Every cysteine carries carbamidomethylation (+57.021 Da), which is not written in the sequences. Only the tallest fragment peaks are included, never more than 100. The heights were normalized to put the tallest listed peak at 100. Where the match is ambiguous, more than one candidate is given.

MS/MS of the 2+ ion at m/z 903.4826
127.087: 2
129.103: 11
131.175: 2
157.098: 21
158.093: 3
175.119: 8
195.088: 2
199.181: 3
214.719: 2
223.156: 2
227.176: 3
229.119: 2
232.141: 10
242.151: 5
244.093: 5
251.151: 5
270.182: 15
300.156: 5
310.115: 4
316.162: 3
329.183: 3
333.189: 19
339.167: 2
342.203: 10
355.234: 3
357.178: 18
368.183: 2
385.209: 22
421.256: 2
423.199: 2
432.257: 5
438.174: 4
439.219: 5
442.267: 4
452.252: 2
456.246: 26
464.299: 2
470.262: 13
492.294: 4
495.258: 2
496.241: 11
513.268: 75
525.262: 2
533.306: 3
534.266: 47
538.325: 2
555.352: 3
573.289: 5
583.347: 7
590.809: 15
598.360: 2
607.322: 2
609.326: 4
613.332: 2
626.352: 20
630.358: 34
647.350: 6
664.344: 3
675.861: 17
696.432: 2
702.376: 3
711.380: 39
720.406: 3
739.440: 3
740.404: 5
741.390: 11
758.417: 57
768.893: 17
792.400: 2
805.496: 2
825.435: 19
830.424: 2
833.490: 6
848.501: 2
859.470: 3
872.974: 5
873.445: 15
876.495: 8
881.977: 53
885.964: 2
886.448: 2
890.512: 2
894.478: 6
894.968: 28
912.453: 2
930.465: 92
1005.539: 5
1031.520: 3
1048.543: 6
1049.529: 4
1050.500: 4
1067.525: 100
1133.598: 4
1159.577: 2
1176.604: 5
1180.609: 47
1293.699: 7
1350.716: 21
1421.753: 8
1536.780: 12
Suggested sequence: [Carbamyl]-LLDAGLLHGDQPTVTGR (low, 60%) / anything else (low, 40%)
Measured neutral mass: 1804.951 Da
Fragment ions: 129.103: a1 | 157.098: b1 | 158.093: y1-NH3 | 175.119: y1 | 195.088: internal-HG | 199.181: internal-LL-CO | 223.156: internal-LH-CO | 227.176: internal-LL | 229.119: internal-LD | 232.141: y2 | 242.151: internal-AGL | 244.093: internal-DQ | 251.151: internal-LH | 270.182: b2 | 300.156: internal-LDA | 310.115: internal-HGD | 316.162: y3-NH3 | 333.189: y3 | 355.234: internal-AGLL | 357.178: internal-LDAG | 385.209: b3 | 421.256: internal-GLLH | 423.199: internal-LHGD | 432.257: y4 | 438.174: internal-HGDQ | 456.246: b4 | 495.258: b5-H2O | 513.268: b5 | 525.262: y10-H2O^2 | 533.306: y5 | 534.266: y10^2 | 590.809: y11^2 | 598.360: a6 | 613.332: y6-NH3 | 626.352: b6 | 630.358: y6 | 647.350: y12^2 | 675.861: y13^2 | 702.376: y14-H2O^2 | 711.380: y14^2 | 739.440: b7 | 740.404: y7-H2O | 741.390: y7-NH3 | 758.417: y7 | 768.893: y15^2 | 825.435: y16^2 | 848.501: a8 | 873.445: y8 | 876.495: b8 | 894.478: p-H2O^2 | 894.968: p-NH3^2 | 912.453: y9-H2O | 930.465: y9 | 1048.543: b10 | 1050.500: y10-NH3 | 1067.525: y10 | 1159.577: b11-NH3 | 1176.604: b11 | 1180.609: y11 | 1293.699: y12 | 1350.716: y13 | 1421.753: y14 | 1536.780: y15

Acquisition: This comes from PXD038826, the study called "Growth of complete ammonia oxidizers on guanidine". Derived from Candidatus Nitrospira inopinata. The peptides come from proteins digested with trypsin. Note that the data were acquired on Q Exactive HF with HCD fragmentation.